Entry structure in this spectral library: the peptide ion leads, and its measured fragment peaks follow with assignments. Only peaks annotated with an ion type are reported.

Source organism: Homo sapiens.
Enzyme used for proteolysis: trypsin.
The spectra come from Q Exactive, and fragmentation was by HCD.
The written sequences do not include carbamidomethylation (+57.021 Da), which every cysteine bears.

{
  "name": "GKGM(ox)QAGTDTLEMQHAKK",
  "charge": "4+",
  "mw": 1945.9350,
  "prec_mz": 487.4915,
  "msms": [[101.071, 15, "immonium Q"], [110.071, 15, "immonium H"], [129.102, 100, "y1-H2O"], [130.086, 18, "y1-NH3"], [147.113, 27, "y1"], [186.124, 13, "b2"], [275.208, 19, "y2"], [326.181, 8, "b4-CH4SO"], [346.244, 11, "y3"], [371.705, 8, "y6++"], [427.221, 10, "y7-H2O++"], [436.227, 11, "y7++"], [483.303, 20, "y4"], [492.768, 20, "y8++"], [518.238, 14, "b5"], [543.292, 16, "y9++"], [600.803, 16, "y10++"], [611.361, 9, "y5"], [651.327, 9, "y11++"], [670.834, 17, "y12-H2O++"], [679.840, 19, "y12++"], [742.403, 23, "y6"], [853.433, 9, "y7-H2O"], [871.443, 35, "y7"], [984.532, 11, "y8"]]
}
Certainty: almost certain

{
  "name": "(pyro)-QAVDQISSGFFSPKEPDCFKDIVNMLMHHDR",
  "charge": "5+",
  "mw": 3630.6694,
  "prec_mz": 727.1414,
  "msms": [[104.053, 16, "immonium M"], [110.071, 16, "immonium H"], [120.081, 62, "immonium F"], [173.128, 15, "int IS-CO"], [175.119, 45, "y1"], [201.123, 14, "int IS"], [214.082, 17, "int SSG-H2O"], [215.103, 30, "int VD"], [226.155, 21, "int PK"], [232.093, 13, "int SSG"], [244.093, 100, "int DQ"], [254.150, 35, "a3"], [282.145, 47, "b3"], [282.635, 19, "y4++"], [343.161, 29, "int VDQ"], [355.198, 14, "int PKE"], [379.161, 16, "b4-H2O"], [397.171, 60, "b4"], [414.198, 34, "int AVDQ"], [427.205, 35, "y3"], [525.230, 46, "b5"], [564.263, 59, "y4"], [605.952, 13, "y14+++"], [606.287, 17, "y14+++ iso1"], [638.314, 17, "b6"], [676.646, 13, "y16+++"], [676.979, 20, "y16+++ iso1"], [690.828, 22, "y11++"], [695.303, 61, "y5"], [754.876, 14, "y12++"], [794.708, 35, "y19+++"], [795.043, 62, "y19+++ iso1"], [808.387, 29, "y6"], [823.719, 25, "y20+++"], [824.053, 45, "y20+++ iso1"], [872.741, 19, "y21+++"], [873.076, 36, "y21+++ iso1"], [908.924, 15, "b17++"], [939.429, 13, "y7"], [940.770, 18, "y23+++"], [941.105, 34, "y23+++ iso1"], [998.793, 29, "y25+++"], [999.127, 60, "y25+++ iso1"], [1014.464, 48, "y16++"], [1053.472, 33, "y8"], [1152.539, 19, "y9"], [1191.560, 16, "y19++"]]
}
Certainty: almost certain

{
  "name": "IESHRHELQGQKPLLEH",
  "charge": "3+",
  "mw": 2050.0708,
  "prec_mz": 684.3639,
  "msms": [[101.071, 10, "immonium Q"], [102.055, 11, "immonium E"], [110.071, 38, "immonium H"], [156.077, 100, "y1"], [215.139, 17, "a2"], [243.134, 14, "b2"], [267.109, 20, "y2-H2O"], [285.119, 14, "y2"], [371.193, 9, "int ELQ"], [445.217, 18, "b7++"], [453.273, 11, "int PLLE"], [501.760, 14, "b8++"], [565.788, 16, "b9++"], [603.655, 17, "y15+++"], [608.339, 25, "y5"], [623.325, 9, "b5"], [646.667, 10, "y16+++"], [658.328, 13, "b11++"], [678.356, 33, "p-H2O+++"], [678.687, 52, "p-NH3+++"], [722.375, 17, "b12++"], [827.442, 16, "b14++"], [883.983, 18, "b15++"], [889.427, 12, "b7"], [904.976, 25, "y15++"], [921.513, 14, "y8"], [939.995, 10, "b16-NH3++"], [948.507, 43, "b16++"], [969.500, 10, "y16++"], [1315.650, 12, "b11"]]
}
Certainty: almost certain

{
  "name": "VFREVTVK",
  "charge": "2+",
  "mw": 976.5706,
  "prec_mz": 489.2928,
  "msms": [[102.055, 6, "immonium E"], [120.081, 4, "immonium F"], [129.102, 66, "y1-H2O"], [130.086, 45, "y1-NH3"], [147.113, 100, "y1"], [219.149, 4, "a2"], [246.181, 9, "y2"], [347.229, 3, "y3"], [357.700, 3, "b6-H2O++"], [366.705, 3, "b6++"], [480.287, 4, "p-H2O++"], [504.294, 3, "a4"], [532.287, 5, "b4"], [603.361, 4, "a5"], [631.355, 11, "b5"], [704.408, 8, "a6"], [714.392, 22, "b6-H2O"], [731.437, 2, "y6"], [732.402, 42, "b6"], [803.476, 30, "a7"], [813.460, 4, "b7-H2O"], [831.471, 25, "b7"], [861.483, 3, "y7-NH3"], [878.509, 4, "y7"]]
}
Certainty: almost certain